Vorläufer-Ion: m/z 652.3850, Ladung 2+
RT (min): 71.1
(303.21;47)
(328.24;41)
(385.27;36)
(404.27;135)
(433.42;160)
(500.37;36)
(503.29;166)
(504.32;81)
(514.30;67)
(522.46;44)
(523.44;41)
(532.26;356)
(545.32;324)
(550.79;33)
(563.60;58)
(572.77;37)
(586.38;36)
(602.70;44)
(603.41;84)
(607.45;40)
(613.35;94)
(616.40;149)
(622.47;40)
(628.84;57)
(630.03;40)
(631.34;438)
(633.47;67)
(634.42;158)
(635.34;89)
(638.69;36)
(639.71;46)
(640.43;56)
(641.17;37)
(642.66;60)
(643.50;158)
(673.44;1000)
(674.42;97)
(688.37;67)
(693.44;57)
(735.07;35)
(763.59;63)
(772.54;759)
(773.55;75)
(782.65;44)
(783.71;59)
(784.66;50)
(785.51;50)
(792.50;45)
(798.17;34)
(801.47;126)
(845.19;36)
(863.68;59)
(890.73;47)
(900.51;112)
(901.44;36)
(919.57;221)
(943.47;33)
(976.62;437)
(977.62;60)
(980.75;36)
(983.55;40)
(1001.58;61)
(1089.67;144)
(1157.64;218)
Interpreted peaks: 303.21: y3 +GVK, 404.27: y4 +T, 503.29: y5 +V, 616.40: y6 +I, 673.44: y7 +G, 772.54: y8 +V, 919.57: y9 +F, 976.62: y10 +G, 1089.67: y11 +L, 545.32: y11(2+), 328.24: b3 +VDL, 385.27: b4 +G, 532.26: b5 +F, 631.34: b6 +V, 688.37: b7 +G, 801.47: b8 +I, 900.51: b9 +V, 1001.58: b10 +T, 1157.64: b12 +GV, 514.30: b5-18, 613.35: b6-18, 983.55: b10-18, 643.50: prec-18(2+), 674.42: y7 isotope, 901.44: b9 isotope, 977.62: y10 isotope
What it could be: {"VDLGFVGIVTGVK": 0.99}
Modified residues: none
Elemental formula: C61H102N14O17
Monoisotopic mass: 1302.7547 Da
Share of listed intensity explained: 72%
Residues the ladder does not order: V1-D2, G11-V12

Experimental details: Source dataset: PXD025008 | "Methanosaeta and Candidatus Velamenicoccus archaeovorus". Sample conditions: run type: fraction series; organism: Methanosaeta and Candidatus Velamenicoccus archaeovorus (enrichment culture); material: cells; medium: methanogenic medium with limonene as carbon source; fraction: gel slice 10. Protease for the digest: trypsin. For these measurements the instrument was LTQ Orbitrap Velos and fragmentation was done by CID. MS2 resolution: low (0.5 m/z tolerance).